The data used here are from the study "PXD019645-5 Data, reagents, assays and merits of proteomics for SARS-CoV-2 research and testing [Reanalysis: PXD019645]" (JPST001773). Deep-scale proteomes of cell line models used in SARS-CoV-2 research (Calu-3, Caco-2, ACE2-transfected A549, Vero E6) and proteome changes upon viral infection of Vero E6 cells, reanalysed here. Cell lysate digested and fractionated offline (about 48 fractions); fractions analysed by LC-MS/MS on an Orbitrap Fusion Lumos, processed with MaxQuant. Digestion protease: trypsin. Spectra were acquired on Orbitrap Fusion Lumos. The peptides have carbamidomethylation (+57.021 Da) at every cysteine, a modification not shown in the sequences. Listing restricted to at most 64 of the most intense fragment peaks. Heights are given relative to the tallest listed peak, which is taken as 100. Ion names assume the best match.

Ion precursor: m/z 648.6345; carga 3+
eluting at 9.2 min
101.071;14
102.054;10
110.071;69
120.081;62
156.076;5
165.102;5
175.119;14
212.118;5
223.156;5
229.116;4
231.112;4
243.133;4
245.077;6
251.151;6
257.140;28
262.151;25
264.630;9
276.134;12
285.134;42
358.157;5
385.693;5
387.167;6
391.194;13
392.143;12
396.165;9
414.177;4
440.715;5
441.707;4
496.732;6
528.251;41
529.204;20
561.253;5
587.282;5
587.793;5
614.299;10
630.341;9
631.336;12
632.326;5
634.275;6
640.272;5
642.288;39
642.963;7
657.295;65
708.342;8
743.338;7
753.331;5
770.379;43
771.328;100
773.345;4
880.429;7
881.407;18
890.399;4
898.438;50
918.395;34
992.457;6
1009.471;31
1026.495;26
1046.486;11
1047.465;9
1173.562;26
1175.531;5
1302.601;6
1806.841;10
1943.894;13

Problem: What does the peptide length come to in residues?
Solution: A total of 15 residues.

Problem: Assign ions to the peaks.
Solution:
y1 175.12
y2 262.15
y3 391.19
y4 528.25
y4^2 264.63
y5 657.30
y6 770.38
y6^2 385.69
y7 898.44
y8 1026.50
y9 1173.56
y9^2 587.28
y10 1302.60
y11^2 708.34
y14 1806.84
b2 285.13
b3 414.18
b4 529.20
b5 642.29
b6 771.33
b7 918.40
y5-NH3 640.27
y7-H2O 880.43
y7-NH3 881.41
y7-H2O^2 440.72
y8-NH3 1009.47
b3-H2O 396.17
a2 257.14
a6 743.34
a7 890.40
p-NH3^3 642.96
p 1943.89
internal DL 229.12
internal LE 243.13
internal ED 245.08
internal FQ 276.13
internal FED 392.14
Q immonium 101.07
E immonium 102.05
H immonium 110.07
F immonium 120.08

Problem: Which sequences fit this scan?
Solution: HFEDLEFQQLEHESR (confidence 99%)

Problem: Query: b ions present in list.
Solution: b2, b3, b4, b5, b6 and b7.

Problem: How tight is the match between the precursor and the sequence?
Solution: The computed m/z is 648.6343; the error is therefore +0.4 ppm.